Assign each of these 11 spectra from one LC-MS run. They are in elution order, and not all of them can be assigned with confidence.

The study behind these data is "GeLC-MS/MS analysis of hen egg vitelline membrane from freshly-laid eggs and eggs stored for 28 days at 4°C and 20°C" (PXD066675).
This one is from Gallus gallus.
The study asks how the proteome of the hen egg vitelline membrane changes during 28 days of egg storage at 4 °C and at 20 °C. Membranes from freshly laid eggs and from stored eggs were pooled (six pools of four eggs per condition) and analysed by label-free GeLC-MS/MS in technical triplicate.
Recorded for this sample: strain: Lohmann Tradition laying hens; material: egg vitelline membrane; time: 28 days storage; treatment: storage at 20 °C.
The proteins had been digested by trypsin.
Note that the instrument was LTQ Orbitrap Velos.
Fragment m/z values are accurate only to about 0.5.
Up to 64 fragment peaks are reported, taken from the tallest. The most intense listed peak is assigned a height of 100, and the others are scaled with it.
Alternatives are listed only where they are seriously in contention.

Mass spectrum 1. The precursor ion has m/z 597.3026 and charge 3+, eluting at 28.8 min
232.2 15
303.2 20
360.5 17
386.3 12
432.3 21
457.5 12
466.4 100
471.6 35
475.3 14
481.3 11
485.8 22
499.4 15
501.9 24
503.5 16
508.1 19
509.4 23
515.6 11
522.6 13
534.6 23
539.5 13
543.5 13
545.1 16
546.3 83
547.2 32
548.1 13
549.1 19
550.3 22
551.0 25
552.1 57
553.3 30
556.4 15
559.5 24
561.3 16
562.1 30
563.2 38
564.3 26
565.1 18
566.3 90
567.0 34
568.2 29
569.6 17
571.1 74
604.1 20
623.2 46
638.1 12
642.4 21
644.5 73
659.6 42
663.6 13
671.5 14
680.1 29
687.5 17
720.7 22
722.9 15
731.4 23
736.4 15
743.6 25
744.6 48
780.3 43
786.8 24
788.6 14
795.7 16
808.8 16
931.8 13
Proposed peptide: ISQAVH[Oxidation]AAHAEINEAGR [tentative]; else ISQAVHAAH[Oxidation]AEINEAGR [speculative]
Localization is not certain.
Measured neutral mass: 1788.886 Da
Peak annotations (best match): y2 232.2; y3 303.2; y4 432.3; b9^2 466.4; b5-H2O 481.3; b5 499.4; b10^2 501.9; y10^2 534.6; y5 546.3; y5 13C 547.2; b11^2 566.3; b12^2 623.2; y6-NH3 642.4; y6 659.6; b13^2 680.1; y14^2 731.4; b14^2 744.6; b15^2 780.3; y7 788.6; y15^2 795.7

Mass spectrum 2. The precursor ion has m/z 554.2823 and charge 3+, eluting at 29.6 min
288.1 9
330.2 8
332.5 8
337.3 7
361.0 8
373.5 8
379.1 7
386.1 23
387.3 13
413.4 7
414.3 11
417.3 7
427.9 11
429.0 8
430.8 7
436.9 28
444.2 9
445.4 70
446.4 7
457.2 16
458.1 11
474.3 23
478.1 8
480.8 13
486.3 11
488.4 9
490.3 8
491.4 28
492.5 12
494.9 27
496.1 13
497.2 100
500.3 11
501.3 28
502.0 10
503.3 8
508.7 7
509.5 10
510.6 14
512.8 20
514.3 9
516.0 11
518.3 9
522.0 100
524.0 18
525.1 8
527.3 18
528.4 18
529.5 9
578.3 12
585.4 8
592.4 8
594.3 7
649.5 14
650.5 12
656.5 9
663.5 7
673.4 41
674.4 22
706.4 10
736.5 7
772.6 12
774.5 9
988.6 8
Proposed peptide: NRC[Carbamidomethyl]K[Carbamidomethyl]GTDVQAWIR [speculative]; else [Carbamidomethyl]-NRC[Carbamidomethyl]KGTDVQAWIR [speculative]; else NRC[Carbamidomethyl]KGTD[Carbamidomethyl]VQAWIR [speculative]
Localization is not certain.
Measured neutral mass: 1659.825 Da
Peak annotations (best match): y2 288.1; b3-NH3 414.3; y7^2 444.2; b7^2 445.4; y3 474.3; y8^2 or b8^2 494.9; y4-H2O 527.3; y4-NH3 528.4; y4-NH3 13C 529.5; b10-H2O^2 585.4; b10^2 594.3; y5 or b5 673.4; y6 772.6; b6 774.5; y8 or b8 988.6

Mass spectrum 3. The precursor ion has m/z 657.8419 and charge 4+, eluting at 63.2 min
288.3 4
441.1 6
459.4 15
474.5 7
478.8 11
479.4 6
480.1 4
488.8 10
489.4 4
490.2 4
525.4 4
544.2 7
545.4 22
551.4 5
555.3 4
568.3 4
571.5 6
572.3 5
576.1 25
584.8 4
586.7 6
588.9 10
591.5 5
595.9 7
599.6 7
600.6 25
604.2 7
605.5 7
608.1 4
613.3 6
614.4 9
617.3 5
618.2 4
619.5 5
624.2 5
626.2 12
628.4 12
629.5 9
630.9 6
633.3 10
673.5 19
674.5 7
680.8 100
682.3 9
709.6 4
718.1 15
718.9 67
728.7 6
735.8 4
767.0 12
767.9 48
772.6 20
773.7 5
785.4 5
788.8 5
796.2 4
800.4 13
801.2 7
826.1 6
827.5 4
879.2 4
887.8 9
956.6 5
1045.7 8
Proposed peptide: none found
Measured neutral mass: 2627.338 Da

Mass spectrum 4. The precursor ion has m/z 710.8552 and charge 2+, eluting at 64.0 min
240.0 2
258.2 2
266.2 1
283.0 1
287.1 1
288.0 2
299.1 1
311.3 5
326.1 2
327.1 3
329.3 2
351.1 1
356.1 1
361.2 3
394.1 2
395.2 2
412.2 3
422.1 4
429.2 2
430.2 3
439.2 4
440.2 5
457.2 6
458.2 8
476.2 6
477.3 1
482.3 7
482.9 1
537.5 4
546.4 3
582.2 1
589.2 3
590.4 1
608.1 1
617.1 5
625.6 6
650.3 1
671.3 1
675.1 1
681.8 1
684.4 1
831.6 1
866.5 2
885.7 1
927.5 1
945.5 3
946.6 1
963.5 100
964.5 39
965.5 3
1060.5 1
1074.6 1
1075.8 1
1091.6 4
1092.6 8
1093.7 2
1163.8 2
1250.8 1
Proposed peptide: GLSAQ[Deamidated]PYNLDSVR [tentative]; else GLSAQPYN[Deamidated]LDSVR [tentative]
Localization is not certain.
Source protein: Zona pellucida glycoprotein 1 (ZP1, A0A8V0Z7G6); Measured neutral mass: 1419.696 Da
Peak annotations (best match): b3-H2O 240.0; b3 258.2; b4-H2O 311.3; y3 361.2; a5 430.2; b5-H2O 440.2; b5 458.2; y4 476.2; y4 13C 477.3; y8^2 482.3; y5 589.2; y5 13C 590.4; y7 866.5; y8 963.5; y8 13C 964.5; y9 1092.6; y9 13C 1093.7; y10 1163.8

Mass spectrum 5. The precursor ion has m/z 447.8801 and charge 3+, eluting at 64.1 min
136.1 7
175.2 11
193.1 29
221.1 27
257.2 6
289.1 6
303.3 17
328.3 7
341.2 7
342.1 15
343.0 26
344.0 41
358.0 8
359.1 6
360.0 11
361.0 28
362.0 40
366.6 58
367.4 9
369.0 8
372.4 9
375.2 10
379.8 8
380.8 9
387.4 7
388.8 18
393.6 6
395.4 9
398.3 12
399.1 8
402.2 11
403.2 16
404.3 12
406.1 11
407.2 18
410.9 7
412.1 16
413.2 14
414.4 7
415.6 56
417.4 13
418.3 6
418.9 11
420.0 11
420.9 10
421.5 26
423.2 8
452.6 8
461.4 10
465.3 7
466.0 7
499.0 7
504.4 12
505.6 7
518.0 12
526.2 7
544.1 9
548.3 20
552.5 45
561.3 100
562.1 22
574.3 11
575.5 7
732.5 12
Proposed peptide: GYSLGNW[Oxidation]VC[Carbamidomethyl]AAK [good]
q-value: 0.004; Source protein: Lysozyme C (LYZ, P00698); Measured neutral mass: 1340.618 Da
Peak annotations: imm. Y 136.1; a2 193.1; b2 221.1; y3 289.1; b4-H2O 403.2; y8^2 461.4; y9^2 518.0; y5 548.3; y10-H2O^2 552.5; y10^2 561.3

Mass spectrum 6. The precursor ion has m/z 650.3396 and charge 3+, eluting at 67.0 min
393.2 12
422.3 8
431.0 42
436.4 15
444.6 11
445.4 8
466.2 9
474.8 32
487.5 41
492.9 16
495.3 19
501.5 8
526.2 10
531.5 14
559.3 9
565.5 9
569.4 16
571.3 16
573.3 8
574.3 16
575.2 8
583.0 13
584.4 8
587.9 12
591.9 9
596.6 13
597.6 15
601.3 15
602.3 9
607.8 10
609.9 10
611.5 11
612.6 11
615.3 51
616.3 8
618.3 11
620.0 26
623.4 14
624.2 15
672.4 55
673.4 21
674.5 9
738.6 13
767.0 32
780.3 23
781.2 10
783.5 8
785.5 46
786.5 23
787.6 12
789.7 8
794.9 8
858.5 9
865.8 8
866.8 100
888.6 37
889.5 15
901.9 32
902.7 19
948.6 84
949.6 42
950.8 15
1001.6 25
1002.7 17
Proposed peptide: FAGDNRNLIYITC[Propionamide]HLK [fair]
Measured neutral mass: 1947.997 Da
Peak annotations: y7^2 474.8; b9^2 501.5; y8^2 531.5; y4 571.3; b10^2 583.0; y9^2 587.9; y5 672.4; y5 13C 673.4; y12^2 780.3; y6 785.5; y6 13C 786.5; b8 888.6; b8 13C 889.5; b15^2 or y15^2 901.9; y7 948.6; y7 13C 949.6; b9 1001.6; b9 13C 1002.7

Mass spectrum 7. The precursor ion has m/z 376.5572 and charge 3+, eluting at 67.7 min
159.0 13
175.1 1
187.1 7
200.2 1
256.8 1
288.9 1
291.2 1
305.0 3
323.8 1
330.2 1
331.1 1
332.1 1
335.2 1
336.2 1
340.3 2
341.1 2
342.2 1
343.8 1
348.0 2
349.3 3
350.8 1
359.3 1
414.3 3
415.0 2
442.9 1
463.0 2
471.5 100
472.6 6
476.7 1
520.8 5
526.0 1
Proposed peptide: no peptide assigned
Measured neutral mass: 1126.650 Da

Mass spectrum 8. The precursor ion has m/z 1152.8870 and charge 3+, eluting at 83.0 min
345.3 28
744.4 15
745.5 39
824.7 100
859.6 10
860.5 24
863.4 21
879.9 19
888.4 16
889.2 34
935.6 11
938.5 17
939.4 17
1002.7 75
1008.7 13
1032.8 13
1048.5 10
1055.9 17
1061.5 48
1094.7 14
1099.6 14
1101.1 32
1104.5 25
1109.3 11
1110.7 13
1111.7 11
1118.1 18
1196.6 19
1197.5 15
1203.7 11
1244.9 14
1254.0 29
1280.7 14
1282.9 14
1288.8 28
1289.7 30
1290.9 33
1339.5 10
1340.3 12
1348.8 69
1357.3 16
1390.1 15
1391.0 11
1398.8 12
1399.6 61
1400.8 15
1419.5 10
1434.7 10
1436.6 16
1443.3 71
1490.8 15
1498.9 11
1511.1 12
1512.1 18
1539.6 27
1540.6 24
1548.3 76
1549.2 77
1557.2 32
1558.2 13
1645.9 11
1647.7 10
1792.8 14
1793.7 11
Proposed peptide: QFC[Carbamidomethyl]HSGYANGFALKVEPSQFGRDDTALN[Deamidated]GIR [fair]; else QFC[Carbamidomethyl]HSGYANGFALKVEPSQ[Deamidated]FGRDDTALNGIR [speculative]
Localization is not certain.
Measured neutral mass: 3455.639 Da
Peak annotations (best match): y3 345.3; y7 745.5; y15^2 824.7; y8 860.5; b7-NH3 863.4; y16^2 889.2; y17^2 or b25^3 938.5; y18^2 1002.7; b9-NH3 1048.5; b19^2 or y29^3 1061.5; y20^2 1094.7; b10-H2O or y30-H2O^3 1104.5; y22^2 1196.6; y23-H2O^2 1244.9; y23^2 1254.0; y24^2 1289.7; y26^2 1399.6; b13-NH3 1436.6; y28^2 1511.1; b28^2 1557.2; y15 1647.7

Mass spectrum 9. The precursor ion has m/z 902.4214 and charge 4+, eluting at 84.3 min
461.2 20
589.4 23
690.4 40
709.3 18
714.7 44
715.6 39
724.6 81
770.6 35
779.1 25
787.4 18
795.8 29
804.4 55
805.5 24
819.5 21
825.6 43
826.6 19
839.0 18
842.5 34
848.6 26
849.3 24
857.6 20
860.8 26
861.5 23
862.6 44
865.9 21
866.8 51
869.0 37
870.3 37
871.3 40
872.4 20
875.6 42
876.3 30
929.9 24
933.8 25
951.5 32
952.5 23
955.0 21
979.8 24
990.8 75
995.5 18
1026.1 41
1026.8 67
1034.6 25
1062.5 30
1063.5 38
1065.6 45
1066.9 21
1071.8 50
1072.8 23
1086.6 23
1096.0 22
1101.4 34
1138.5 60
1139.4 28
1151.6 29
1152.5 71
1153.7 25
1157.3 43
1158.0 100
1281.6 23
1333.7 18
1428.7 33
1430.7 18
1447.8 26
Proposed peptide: HGLDNYRGYSLGNW[Oxidation]VC[Carbamidomethyl]AAKFESNFNTQATNR [fair]; else H[Oxidation]GLDNYRGYSLGNWVC[Carbamidomethyl]AAKFESNFNTQATNR [speculative]
Localization is not certain.
Source protein: Lysozyme C (LYZ, P00698); Measured neutral mass: 3605.656 Da
Peak annotations (best match): y4 461.2; y5 589.4; y6 690.4; b13^2 724.6; y13^2 779.1; y7-NH3 787.4; y7 804.4; y7 13C 805.5; b14^2 825.6; b15-H2O^2 865.9; y16^2 929.9; y8 951.5; y8 13C 952.5; b16^2 955.0; y17^2 979.8; b17^2 990.8; b18^2 1026.1; y27^3 1062.5; y9 1065.6; y29^3 1138.5; y10 1152.5; y10 13C 1153.7; y30^3 or y20-H2O^2 1157.3; y11 1281.6; b12 1333.7; y12 1428.7; b13-NH3 1430.7; b13 1447.8

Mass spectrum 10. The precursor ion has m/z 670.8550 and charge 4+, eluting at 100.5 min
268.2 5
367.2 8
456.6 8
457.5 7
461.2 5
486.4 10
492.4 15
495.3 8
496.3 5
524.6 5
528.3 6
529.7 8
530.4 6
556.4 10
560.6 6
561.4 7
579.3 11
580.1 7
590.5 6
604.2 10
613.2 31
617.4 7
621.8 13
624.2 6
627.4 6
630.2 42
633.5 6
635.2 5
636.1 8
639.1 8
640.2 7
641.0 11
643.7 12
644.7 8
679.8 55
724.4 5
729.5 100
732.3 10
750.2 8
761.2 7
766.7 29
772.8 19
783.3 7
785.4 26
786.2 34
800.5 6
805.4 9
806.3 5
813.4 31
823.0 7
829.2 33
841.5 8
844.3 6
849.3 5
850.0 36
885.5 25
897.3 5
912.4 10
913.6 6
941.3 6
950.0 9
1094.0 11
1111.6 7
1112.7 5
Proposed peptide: PVAVQC[Carbamidomethyl]QEAQLVVTVHRDLFGTGR [firm]
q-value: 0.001; Source protein: Zona pellucida sperm-binding protein 3 (ZP3, P79762); Measured neutral mass: 2679.391 Da
Peak annotations: b3 268.2; b4 367.2; y13^3 486.4; b9^2 492.4; b5 495.3; b10^2 556.4; y10^2 579.3; y11^2 630.2; y12^2 679.8; b7 783.3; y14^2 785.4; y21^3 805.4; y22^3 829.2; y15^2 850.0; b8 912.4; b8 13C 913.6; y19^2 1094.0; b10 1111.6; b10 13C 1112.7

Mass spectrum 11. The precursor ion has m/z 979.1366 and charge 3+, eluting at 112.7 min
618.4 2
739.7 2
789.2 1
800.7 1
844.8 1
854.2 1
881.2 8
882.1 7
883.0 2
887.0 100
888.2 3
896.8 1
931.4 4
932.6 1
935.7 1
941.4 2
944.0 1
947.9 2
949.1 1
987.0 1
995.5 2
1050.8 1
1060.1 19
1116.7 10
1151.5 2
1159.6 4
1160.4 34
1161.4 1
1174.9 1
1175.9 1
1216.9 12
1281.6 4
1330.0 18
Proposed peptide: DYPEISIEQVGQVVQC[Carbamidomethyl]DVHYGLVC[Carbamidomethyl]K [good]
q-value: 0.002; Source protein: VWFD domain-containing protein (MUC5ACL, A0A8V0ZTK4); Measured neutral mass: 2934.388 Da
Peak annotations: y16^2 931.4; b8 947.9; y17^2 995.5